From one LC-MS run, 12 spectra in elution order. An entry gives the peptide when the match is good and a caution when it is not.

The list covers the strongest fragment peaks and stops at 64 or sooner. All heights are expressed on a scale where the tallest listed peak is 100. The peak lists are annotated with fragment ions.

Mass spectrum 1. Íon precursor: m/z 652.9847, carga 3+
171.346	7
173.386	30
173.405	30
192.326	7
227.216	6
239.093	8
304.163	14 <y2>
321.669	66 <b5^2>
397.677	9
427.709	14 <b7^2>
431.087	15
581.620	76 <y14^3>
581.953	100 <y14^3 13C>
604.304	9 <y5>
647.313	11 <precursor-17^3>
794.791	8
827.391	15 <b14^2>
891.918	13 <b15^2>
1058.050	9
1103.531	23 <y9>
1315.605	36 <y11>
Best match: VDRRDPN[Deamidated]EEQLTAQER
Confidence: fairly confident, 85%

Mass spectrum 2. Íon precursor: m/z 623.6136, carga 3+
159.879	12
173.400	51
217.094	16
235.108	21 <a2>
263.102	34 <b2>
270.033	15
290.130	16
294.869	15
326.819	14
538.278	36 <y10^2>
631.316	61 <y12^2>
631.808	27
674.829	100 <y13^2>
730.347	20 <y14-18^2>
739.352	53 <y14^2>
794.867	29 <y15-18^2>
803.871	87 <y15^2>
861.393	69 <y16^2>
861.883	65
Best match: FDEESGEGGTTAIDRER
Confidence: fairly confident, 90%
Termini: one end was not made by the enzyme

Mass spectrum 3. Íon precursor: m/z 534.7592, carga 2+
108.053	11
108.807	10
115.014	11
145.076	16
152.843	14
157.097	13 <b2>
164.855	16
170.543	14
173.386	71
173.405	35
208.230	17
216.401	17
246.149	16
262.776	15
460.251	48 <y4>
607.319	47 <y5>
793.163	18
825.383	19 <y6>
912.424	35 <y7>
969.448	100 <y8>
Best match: VGSW[Dioxidation]FGVER
Confidence: fairly confident, 90%

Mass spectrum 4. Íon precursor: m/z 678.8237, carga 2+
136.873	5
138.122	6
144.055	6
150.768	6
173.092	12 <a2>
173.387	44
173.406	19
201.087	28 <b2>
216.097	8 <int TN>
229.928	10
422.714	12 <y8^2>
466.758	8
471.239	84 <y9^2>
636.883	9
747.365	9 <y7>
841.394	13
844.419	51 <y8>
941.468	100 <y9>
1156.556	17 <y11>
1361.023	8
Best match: AETNPPASIDEGR
Confidence: fairly confident, 90%
Termini: one end was not made by the enzyme

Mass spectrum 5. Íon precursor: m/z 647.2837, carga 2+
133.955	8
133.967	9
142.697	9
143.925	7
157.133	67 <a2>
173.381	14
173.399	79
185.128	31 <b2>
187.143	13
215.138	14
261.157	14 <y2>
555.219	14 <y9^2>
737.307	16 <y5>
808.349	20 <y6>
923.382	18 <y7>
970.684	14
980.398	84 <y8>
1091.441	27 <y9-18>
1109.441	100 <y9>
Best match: ALEGDAEW[Dioxidation]ENK
Confidence: fairly confident, 85%

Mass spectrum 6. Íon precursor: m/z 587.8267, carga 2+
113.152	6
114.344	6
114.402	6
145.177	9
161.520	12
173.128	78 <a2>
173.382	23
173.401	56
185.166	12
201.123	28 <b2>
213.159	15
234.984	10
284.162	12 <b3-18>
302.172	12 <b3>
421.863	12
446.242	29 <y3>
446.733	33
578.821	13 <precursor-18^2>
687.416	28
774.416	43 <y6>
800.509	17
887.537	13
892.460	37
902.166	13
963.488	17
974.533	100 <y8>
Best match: TVTVTLNPW[Oxidation]K
Confidence: doubtful, 35%
Lower-ranked matches: TVTVTLNP[Oxidation]WK - doubtful, 5%
The fragments leave the site open.

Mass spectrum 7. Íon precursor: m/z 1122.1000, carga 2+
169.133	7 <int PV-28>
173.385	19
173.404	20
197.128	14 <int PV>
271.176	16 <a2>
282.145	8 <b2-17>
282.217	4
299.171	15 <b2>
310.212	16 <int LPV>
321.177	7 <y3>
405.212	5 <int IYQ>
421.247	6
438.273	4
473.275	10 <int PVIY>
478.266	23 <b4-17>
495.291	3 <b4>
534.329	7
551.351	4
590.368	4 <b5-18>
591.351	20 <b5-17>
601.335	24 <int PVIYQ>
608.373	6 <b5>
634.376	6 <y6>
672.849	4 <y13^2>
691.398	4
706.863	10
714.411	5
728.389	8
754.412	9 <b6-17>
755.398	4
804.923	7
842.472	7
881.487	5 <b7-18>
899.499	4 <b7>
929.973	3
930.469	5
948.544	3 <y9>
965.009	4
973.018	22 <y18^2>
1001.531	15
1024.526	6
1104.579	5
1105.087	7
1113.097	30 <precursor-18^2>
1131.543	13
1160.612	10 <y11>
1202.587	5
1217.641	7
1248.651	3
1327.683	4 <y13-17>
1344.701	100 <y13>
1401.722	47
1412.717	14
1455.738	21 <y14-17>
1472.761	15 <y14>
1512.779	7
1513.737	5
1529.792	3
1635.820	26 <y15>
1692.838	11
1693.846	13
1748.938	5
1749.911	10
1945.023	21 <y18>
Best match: [Carbamidomethyl]-QLPVIYQPSPDNSISLISSK
Confidence: doubtful, 25%

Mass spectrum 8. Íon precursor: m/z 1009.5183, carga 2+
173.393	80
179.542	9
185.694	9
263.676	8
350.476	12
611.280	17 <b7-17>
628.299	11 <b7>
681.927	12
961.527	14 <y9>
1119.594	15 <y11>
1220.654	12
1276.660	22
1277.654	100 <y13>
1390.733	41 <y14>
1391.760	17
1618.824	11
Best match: SGANANLIGTSASLN[Deamidated]GVFAPR
Confidence: tentative, 45%

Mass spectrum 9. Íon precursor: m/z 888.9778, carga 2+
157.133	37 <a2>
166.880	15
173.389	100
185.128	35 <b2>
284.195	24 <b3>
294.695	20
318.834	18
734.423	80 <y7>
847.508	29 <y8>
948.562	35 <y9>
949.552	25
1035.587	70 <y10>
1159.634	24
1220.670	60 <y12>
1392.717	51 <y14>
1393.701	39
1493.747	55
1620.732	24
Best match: AIVTGDGQSTLGALQAFK
Confidence: fairly confident, 90%
Termini: one end was not made by the enzyme

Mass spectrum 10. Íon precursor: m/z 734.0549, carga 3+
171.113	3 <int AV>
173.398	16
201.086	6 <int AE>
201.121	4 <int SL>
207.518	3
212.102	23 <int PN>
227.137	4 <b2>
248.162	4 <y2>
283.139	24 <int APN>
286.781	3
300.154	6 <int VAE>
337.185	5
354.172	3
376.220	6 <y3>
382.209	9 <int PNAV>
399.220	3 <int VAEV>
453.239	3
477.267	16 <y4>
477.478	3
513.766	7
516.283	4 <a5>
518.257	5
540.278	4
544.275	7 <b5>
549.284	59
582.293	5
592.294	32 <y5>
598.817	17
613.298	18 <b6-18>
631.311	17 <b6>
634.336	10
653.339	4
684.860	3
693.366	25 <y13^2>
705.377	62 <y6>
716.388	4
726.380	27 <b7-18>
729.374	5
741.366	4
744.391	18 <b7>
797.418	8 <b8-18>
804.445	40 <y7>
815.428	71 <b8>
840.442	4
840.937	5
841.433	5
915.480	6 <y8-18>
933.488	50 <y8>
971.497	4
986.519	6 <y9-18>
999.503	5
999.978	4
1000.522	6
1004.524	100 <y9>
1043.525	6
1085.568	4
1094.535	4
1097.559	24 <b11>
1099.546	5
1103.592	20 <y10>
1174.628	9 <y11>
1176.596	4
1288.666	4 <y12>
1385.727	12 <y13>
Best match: [Delta:H(2)C(2)]-LSGPYSLAPNAVAEVIDTQTK
Confidence: tentative, 40%

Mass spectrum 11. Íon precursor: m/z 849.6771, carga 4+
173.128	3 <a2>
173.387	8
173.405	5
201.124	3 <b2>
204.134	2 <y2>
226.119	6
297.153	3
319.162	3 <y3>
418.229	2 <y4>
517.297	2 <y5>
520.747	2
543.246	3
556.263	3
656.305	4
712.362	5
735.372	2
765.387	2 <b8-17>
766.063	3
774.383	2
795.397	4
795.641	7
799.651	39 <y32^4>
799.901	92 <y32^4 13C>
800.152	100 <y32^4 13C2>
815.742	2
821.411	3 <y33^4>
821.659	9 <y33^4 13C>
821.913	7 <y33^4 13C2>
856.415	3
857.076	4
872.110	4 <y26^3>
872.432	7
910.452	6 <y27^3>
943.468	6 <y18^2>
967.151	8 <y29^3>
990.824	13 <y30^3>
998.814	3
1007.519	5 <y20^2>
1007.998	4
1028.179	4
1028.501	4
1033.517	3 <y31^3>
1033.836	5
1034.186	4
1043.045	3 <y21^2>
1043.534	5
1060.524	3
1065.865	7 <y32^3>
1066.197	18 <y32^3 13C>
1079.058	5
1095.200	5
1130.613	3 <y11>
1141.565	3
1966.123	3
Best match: ISPQAAVDASYHAAGASPTSFHVNETVGIVVN[Deamidated]GK
Confidence: fairly confident, 90%

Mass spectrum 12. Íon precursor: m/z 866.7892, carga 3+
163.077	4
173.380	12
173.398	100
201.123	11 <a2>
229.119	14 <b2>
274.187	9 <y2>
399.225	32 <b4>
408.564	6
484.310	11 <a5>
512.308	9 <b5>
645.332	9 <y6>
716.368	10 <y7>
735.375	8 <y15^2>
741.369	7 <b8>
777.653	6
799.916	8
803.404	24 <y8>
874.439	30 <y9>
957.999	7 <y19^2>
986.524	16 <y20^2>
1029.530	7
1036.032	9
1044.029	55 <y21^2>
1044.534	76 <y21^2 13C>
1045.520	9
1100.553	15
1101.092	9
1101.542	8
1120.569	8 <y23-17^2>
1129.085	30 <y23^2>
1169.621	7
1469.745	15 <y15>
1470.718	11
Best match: DLLGIN[Deamidated]GGIFKPQGEAIASAAANDVR
Confidence: confident, 98%

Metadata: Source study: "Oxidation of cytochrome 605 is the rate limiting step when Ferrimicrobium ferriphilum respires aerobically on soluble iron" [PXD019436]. The sample was sourced from Ferrimicrobium acidiphilum DSM 19497. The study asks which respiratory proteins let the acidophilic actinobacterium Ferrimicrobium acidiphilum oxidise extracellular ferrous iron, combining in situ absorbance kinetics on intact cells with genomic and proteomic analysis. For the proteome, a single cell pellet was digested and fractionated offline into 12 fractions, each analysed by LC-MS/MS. Sample conditions: run type: fraction series; strain: DSM 19497; material: cells; fraction: basic reverse phase fraction 12. Peptides were produced with trypsin as the protease. Setup: Orbitrap Fusion, HCD.